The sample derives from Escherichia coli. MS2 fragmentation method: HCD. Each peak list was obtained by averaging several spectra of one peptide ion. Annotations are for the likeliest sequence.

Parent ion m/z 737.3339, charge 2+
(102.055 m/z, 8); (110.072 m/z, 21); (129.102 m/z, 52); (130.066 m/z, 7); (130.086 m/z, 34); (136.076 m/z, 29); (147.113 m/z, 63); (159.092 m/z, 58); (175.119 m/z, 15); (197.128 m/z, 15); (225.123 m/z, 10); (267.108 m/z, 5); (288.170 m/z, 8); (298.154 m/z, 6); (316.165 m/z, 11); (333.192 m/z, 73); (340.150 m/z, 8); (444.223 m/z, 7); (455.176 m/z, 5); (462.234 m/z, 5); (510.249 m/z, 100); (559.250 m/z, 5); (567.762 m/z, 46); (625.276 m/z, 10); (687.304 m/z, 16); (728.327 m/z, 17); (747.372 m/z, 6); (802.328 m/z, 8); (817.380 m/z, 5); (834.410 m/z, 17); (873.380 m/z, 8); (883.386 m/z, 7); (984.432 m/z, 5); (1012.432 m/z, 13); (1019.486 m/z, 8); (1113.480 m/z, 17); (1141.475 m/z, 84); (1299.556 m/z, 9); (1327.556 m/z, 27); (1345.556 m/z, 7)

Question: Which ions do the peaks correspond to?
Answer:
  147.113 y1
  333.192 y2
  462.234 y3
  747.372 y5
  834.410 y6
  1019.486 y8
  510.249 y8++
  567.762 y9++
  625.276 y10++
  225.123 b2
  340.150 b3
  455.176 b4
  883.386 b8
  1012.432 b9
  1141.475 b10
  1327.556 b11
  129.102 y1-H2O
  130.086 y1-NH3
  316.165 y2-NH3
  444.223 y3-H2O
  817.380 y6-NH3
  559.250 y9-NH3++
  197.128 a2
  984.432 a9
  1113.480 a10
  1299.556 a11
  728.327 p-H2O++
  102.055 Imm-E
  159.092 Imm-W

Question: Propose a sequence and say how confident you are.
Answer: Q(pyro)LDN(deam)GQSREEWK (99%)

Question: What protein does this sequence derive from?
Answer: Aspartate-semialdehyde dehydrogenase (asd, P0A9Q9), residues 233 to 244.